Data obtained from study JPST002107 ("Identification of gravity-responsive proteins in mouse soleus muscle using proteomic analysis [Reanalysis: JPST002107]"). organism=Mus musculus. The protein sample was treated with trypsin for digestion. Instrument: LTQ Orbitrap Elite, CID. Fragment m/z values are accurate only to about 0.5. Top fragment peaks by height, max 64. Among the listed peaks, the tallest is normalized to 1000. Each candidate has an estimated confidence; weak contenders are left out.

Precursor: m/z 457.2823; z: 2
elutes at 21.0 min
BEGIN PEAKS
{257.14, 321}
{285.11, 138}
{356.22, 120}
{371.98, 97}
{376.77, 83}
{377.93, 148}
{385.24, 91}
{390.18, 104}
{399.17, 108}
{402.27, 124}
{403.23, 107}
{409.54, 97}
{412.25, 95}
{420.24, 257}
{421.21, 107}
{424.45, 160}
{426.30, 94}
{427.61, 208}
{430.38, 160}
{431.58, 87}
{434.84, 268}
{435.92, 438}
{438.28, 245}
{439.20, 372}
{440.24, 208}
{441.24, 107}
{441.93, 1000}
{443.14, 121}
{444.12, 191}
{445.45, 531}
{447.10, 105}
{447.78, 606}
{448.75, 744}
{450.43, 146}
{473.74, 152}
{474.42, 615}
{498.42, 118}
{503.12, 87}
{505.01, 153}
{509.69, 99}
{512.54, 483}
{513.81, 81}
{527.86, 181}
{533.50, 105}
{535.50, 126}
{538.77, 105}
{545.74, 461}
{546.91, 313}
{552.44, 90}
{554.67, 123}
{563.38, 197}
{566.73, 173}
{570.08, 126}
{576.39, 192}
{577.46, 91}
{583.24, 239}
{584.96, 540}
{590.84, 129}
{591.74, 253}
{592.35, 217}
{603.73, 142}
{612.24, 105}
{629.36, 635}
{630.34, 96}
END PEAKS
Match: [+57.0215]-NINIVRK (80%); something else (20%)
Identified fragments: 257.14: a2; 285.11: b2; 399.17: b3; 402.27: y3; 629.36: y5; 630.34: y5 isotope